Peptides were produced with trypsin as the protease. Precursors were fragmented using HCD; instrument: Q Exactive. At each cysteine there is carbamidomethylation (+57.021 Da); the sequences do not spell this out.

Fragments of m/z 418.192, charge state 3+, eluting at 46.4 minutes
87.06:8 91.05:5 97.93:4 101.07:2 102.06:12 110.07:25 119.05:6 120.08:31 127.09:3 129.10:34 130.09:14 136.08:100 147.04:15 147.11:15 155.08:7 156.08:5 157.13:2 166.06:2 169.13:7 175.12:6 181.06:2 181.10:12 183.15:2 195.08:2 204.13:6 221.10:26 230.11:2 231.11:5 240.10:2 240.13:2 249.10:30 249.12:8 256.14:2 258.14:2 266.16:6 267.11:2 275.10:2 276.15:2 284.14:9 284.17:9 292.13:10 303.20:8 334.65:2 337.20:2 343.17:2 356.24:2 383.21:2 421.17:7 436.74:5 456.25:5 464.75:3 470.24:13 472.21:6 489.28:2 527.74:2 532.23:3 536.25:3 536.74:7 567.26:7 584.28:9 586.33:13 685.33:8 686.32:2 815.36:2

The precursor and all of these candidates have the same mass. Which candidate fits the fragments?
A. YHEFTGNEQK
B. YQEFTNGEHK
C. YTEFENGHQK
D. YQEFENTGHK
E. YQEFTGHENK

B, peptide YQEFTNGEHK.

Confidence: 0.99
Labelled peaks:
ion	m/z
immonium Y	136.08
y1-H2O	129.10
immonium F	120.08
internal EH-H2O	249.10
immonium H	110.07
y1	147.11
y1-NH3	130.09
y4	470.24
immonium E	102.06
b2	292.13
y2	284.17
y5	584.28
internal FT	249.12
immonium N	87.06
y6	685.33
y5-NH3	567.26
y9-NH3 2+	536.74
b3	421.17
y8-H2O 2+	472.21
y2-H2O	266.16
internal FT-H2O	231.11
y9-H2O 2+	536.25
immonium Q	101.07
y6-NH3 2+	334.65
b2-NH3	275.10
internal EH	267.11
y7-NH3	815.36
y6 2+	343.17